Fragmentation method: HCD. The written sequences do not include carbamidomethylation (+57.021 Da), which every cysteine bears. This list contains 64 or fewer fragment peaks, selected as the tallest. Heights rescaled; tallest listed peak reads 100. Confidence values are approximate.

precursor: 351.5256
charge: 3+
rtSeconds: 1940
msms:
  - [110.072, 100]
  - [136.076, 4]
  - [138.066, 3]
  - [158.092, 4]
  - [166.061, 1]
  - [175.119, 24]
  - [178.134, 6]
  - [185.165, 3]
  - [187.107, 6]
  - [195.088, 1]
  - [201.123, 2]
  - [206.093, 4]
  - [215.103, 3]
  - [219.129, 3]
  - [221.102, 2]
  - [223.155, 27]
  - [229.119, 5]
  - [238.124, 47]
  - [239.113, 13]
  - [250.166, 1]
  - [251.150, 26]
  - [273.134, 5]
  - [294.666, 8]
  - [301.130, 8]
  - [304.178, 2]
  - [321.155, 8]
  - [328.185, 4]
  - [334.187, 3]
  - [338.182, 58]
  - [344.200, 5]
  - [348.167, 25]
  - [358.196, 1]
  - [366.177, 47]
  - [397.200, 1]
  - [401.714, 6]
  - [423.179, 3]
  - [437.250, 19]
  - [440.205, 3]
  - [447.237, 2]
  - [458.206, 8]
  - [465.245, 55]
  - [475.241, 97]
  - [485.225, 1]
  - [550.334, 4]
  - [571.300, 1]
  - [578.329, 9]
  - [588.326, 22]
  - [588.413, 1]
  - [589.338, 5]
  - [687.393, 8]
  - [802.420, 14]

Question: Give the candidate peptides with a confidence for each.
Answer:
1. HIDVIHYR, 99%

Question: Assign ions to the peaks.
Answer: 110.072 is imm H; 475.241 is y3; 338.182 is y2; 465.245 is b4; 238.124 is y3²⁺; 366.177 is b3; 223.155 is a2; 251.150 is b2; 348.167 is b3-H2O; 175.119 is y1; 588.326 is y4; 437.250 is a4; 802.420 is y6; 578.329 is b5; 687.393 is y5; 301.130 is int HY; 321.155 is y2-NH3; 294.666 is y4²⁺; 187.107 is int DV-CO; 401.714 is y6²⁺; 273.134 is int HY-CO; 229.119 is int ID; 344.200 is y5²⁺; 136.076 is imm Y; 158.092 is y1-NH3; 328.185 is int IDV; 550.334 is a5; 215.103 is int DV; 201.123 is int ID-CO; 447.237 is b4-H2O; 358.196 is b6²⁺; 571.300 is y4-NH3

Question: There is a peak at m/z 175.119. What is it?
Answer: The peak at m/z 175.119 belongs to y1, i.e. the last residue (R), charge 1+.

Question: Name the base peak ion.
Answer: m/z 110.072 is due to imm H, that is, the immonium ion of histidine.

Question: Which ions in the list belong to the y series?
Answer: y1, y2, y3, y4, y5 and y6.